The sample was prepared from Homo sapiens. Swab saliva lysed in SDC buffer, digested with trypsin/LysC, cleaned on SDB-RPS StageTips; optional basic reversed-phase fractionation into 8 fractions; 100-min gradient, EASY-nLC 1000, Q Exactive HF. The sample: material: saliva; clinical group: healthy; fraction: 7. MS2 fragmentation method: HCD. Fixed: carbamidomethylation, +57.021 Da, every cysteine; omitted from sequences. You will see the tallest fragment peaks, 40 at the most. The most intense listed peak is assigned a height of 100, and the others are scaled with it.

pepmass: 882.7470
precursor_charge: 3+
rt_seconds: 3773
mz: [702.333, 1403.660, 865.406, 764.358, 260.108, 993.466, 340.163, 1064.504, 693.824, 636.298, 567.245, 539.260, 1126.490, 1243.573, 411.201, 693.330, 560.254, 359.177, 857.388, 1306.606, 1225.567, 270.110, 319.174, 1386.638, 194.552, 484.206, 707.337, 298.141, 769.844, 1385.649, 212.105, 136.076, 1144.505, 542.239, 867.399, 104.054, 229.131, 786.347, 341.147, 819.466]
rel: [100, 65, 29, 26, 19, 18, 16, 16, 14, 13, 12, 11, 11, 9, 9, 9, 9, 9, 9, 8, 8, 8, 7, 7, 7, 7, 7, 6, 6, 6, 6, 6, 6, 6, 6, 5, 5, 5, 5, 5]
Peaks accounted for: 104.05 imm M, 212.11 NP internal, 260.11 b2, 298.14 PEA internal, 319.17 y3, 340.16 PGGQ internal, 341.15 NPE internal, 359.18 b3, 411.20 PGGQA internal, 484.21 PEAGE internal, 539.26 PGGQAQ internal, 542.24 b5-H2O, 560.25 b5, 636.30 y6, 693.33 y15-H2O^2, 693.82 y15-NH3^2, 702.33 y15^2, 707.34 y7, 764.36 y8, 786.35 b7, 857.39 b8, 865.41 y9, 993.47 y10, 1064.50 y11, 1126.49 b11-H2O, 1144.51 b11, 1225.57 b12-H2O, 1243.57 b12, 1306.61 y14, 1385.65 y15-H2O, 1386.64 y15-NH3, 1403.66 y15
What it could be:
  MQVSNPEAGETVPGGQAQTGASTESGR (confidence 99%)
Modifications: none
Formula: C105H172N34O44S
Backbone bonds with an ion: 15 of 26
Order taken from the database: M1-Q2, S4-N5, P6-E7, G9-T11, G14-Q16, S22-E24, S25-R27